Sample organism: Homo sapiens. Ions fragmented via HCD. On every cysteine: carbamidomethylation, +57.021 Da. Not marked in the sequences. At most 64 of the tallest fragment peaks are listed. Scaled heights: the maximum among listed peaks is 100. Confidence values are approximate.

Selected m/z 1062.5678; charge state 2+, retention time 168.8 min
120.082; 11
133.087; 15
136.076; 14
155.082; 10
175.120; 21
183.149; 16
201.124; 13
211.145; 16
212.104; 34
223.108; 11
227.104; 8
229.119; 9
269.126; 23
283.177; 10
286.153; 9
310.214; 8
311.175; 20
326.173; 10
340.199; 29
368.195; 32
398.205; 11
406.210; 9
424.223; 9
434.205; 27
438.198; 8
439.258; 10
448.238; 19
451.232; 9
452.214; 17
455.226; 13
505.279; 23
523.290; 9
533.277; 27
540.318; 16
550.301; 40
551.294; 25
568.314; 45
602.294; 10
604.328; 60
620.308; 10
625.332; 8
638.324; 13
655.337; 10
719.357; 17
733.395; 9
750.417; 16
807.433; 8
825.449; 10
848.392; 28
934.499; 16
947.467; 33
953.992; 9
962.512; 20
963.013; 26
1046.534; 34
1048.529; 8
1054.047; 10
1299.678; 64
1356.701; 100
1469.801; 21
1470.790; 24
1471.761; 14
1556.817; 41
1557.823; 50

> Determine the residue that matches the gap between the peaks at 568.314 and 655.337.
For a gap of 87.023, the match is serine (S), with residue mass 87.032.

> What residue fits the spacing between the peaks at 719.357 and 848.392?
The gap equals 129.035 and corresponds to glutamate (E), which has a residue mass of 129.043.

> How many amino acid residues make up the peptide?
Length: 21 residues.

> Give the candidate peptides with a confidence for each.
SIGPNVSLGPGVVVEDGVCIR
Assignment confidence: 99%
Alternative assignments: none close

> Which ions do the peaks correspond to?
155.08: internal GP, 175.12: y1, 201.12: b2, 212.10: internal PN, 229.12: internal VE, 269.13: internal GPN, 311.18: internal PNV, 368.20: internal GPNV, 398.21: internal PNVS, 448.24: y3, 451.23: b5-H2O, 452.21: b5-NH3, 540.32: a6, 550.30: b6-H2O, 551.29: b6-NH3, 568.31: b6, 604.33: y5, 638.32: b7-NH3, 655.34: b7, 719.36: y6, 750.42: b8-H2O, 807.43: b9-H2O, 825.45: b9, 848.39: y7, 947.47: y8, 953.99: y19-NH3++, 962.51: y19++, 963.01: y19++ isotope, 1046.53: y9, 1054.05: p-NH3++, 1299.68: y12, 1356.70: y13, 1469.80: y14, 1556.82: y15, 1557.82: y15 isotope